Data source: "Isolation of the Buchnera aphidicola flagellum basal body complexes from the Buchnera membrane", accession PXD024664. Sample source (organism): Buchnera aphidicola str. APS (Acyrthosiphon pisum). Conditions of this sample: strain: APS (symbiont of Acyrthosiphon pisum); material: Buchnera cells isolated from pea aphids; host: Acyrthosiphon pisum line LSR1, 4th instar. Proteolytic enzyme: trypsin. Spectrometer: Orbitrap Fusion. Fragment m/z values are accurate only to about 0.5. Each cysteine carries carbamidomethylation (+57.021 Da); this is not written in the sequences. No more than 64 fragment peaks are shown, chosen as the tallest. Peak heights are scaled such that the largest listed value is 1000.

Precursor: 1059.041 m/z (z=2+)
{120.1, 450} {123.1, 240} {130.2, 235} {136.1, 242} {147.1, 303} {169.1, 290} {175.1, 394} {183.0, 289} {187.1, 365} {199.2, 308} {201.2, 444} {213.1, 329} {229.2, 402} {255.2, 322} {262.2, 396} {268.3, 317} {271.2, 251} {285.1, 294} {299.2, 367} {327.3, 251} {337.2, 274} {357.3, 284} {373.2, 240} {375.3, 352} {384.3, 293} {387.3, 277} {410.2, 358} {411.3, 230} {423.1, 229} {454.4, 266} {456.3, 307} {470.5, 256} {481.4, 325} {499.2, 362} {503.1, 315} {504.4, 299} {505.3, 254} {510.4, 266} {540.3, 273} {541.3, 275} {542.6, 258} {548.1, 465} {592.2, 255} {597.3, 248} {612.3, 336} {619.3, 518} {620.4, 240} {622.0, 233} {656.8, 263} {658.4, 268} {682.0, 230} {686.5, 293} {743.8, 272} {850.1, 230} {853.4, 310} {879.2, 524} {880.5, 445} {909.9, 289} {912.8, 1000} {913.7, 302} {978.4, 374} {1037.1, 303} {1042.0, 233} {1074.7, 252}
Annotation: {"y1 +K": 147.1, "y2 +D": 262.2, "y3 +I": 375.3, "y5 +DE": 619.3, "y7 +FI": 879.2, "y8 +V": 978.4, "b2 +EA": 201.2, "b5 +INA": 499.2, "y3-H2O": 357.3, "b2-H2O": 183.0, "b4-H2O": 410.2, "Imm-F": 120.1, "y5 isotope": 620.4}
Ranked matches: {"EAINAVEQNGIVFIDEIDK": 0.99}
Elemental formula: C93H149N23O33
Calculated monoisotopic mass: 2116.0688 Da
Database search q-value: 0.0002
Protein match: ATP-dependent protease ATPase subunit HslU (hslU, P57116)
Measured neutral mass: 2116.067 Da